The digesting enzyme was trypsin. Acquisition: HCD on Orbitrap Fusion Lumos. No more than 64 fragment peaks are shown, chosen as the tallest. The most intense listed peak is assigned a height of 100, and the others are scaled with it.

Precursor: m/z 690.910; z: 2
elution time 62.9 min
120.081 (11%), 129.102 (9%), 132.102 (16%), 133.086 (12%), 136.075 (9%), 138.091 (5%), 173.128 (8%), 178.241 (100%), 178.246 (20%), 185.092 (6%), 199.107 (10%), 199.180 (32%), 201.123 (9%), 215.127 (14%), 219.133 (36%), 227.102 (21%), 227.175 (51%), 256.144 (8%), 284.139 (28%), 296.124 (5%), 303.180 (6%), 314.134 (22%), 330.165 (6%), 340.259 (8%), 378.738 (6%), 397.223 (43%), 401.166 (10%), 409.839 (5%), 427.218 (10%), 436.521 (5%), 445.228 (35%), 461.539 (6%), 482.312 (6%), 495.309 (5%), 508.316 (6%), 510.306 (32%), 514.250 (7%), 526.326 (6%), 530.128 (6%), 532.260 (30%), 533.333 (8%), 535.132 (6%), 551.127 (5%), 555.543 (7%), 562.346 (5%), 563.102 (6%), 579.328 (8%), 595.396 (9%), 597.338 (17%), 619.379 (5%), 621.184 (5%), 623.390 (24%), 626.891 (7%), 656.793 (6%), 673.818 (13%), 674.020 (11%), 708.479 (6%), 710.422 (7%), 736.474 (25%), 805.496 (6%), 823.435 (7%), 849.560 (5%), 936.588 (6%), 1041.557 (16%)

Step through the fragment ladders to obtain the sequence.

The neutral mass of the precursor (m/z 690.910, 2+) is 1379.805 Da.

y series, read from the C-terminus, starting from water plus a proton (19.018):
y1 132.102: +113.084 = L/I
y2 219.133: +87.031 = S
y4 445.228: +226.095 = tentatively E + P, order unknown
y5 532.260: +87.032 = S
y(n) 1041.557: +509.297 = an unassigned stretch
Mass difference, last y ion to MH+: 339.26 = an unassigned stretch

b ladder (N-terminus first), start = proton (1.007):
b2 227.175: +226.168 = possibly L/I + L/I
b3 340.259: +113.084 = L/I
b5 623.390: +283.131 = tentatively P + W, order unknown
b6 736.474: +113.084 = L/I
b7 849.560: +113.086 = L/I
b8 936.588: +87.028 = S

That gives <226.168>L<283.131>LLS<226.095>SL; these steps do not settle the rest. Read L as L or I.

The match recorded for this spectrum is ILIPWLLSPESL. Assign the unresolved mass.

226.168 = IL (calculated 226.168)
283.131 = PW (calculated 283.132)
226.095 = PE (calculated 226.095)
Whole peptide: calculated 1379.806 Da, measured 1379.805.

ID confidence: very high, 99%
Peak identities: {"y1": 132.102, "y2": 219.133, "y4": 445.228, "y5": 532.260, "y9": 1041.557, "b2": 227.175, "b3": 340.259, "b5": 623.390, "b6": 736.474, "b7": 849.560, "b8": 936.588, "y2-H2O": 201.123, "y3-H2O": 330.165, "y4-H2O": 427.218, "y5-H2O": 514.250, "a2": 199.180, "a5": 595.396, "a6": 708.479, "SPE-H2O internal": 296.124, "SPE internal": 314.134, "IPW internal": 397.223, "SPES internal": 401.166, "LIPW internal": 510.306, "PWLLS internal": 597.338}